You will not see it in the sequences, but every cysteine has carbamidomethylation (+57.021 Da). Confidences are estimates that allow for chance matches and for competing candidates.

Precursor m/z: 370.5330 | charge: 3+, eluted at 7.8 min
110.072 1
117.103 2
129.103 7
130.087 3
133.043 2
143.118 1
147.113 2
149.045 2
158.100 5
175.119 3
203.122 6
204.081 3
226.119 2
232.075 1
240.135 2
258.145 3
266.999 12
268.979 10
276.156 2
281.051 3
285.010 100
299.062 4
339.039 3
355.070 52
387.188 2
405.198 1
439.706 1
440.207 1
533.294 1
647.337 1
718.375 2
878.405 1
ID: APNGQRPVDR
How sure: 0.60
Alternatives: ARGPPPGAEEK via the M+1 peak (0.10); anything else (0.30)
More than one peptide fits the precursor and some of the fragments.
Precursor neutral mass: 1108.577 Da
Marked peaks for the first candidate: 175.119 is y1
Likely co-fragmented peptide: MVCANKEEK, 3+, precursor 370.18. Ions: 147.113 is y1; 276.156 is y2; 405.198 is y3; 533.294 is y4; 647.337 is y5; 718.375 is y6; 878.405 is y7

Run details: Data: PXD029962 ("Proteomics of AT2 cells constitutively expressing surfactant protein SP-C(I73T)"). The sample was taken from Mus musculus. Recorded for this sample: strain: C57BL/6J; material: isolated lung alveolar type 2 cells; genotype: wild type (WT/CreERT). Proteins were digested with trypsin. Note that the data were acquired on Q Exactive HF with HCD fragmentation.